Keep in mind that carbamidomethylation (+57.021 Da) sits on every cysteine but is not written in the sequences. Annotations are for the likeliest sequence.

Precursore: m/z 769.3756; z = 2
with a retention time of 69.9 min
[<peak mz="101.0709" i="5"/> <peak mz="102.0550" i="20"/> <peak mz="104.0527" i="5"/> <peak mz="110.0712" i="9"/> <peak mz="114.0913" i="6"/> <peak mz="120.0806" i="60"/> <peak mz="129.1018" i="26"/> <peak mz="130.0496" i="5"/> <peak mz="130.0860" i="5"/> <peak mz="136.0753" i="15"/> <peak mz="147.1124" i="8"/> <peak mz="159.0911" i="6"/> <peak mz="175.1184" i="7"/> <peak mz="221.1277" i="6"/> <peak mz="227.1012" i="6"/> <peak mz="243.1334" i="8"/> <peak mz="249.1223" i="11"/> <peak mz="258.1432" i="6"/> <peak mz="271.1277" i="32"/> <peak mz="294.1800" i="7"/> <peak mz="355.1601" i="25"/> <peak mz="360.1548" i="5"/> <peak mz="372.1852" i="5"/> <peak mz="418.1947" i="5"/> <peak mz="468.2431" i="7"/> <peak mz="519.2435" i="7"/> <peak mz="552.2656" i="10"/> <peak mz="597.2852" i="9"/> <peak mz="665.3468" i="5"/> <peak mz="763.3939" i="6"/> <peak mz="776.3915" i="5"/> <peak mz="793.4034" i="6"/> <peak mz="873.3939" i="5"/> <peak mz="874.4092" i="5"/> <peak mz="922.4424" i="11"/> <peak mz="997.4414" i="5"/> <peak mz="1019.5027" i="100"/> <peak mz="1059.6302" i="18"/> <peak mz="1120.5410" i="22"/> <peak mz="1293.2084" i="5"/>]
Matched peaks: 147.11 y1 | 294.18 y2 | 552.27 y4 | 665.35 y5 | 793.40 y6 | 922.44 y7 | 1019.50 y8 | 1120.54 y9 | 271.13 b2 | 418.19 b3 | 519.24 b4 | 873.39 b7 | 129.10 y1-18 | 130.09 y1-17 | 114.09 a1 | 243.13 a2 | 221.13 internal FT-28 | 227.10 internal PE | 249.12 internal FT | 355.16 internal PEQ | 468.24 internal PEQI | 597.29 internal PEQIE | 101.07 immonium Q | 102.06 immonium E | 120.08 immonium F
Best match: [+27.9949]-IEFTPEQIEEFK
Match probability: 85%
Modifications: formylation on the N-terminus; Chemical formula: C71H104N14O24; Bond coverage: 9 of 11; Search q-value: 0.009; Protein's organism: Mus musculus; Measured neutral mass: 1536.737 Da; Residues whose order the peaks leave open: I1-E2

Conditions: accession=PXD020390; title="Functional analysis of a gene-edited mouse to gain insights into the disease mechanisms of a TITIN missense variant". Biological source: Mus musculus. Sample details: material: heart. Protease used: trypsin. Acquisition was done on Q Exactive.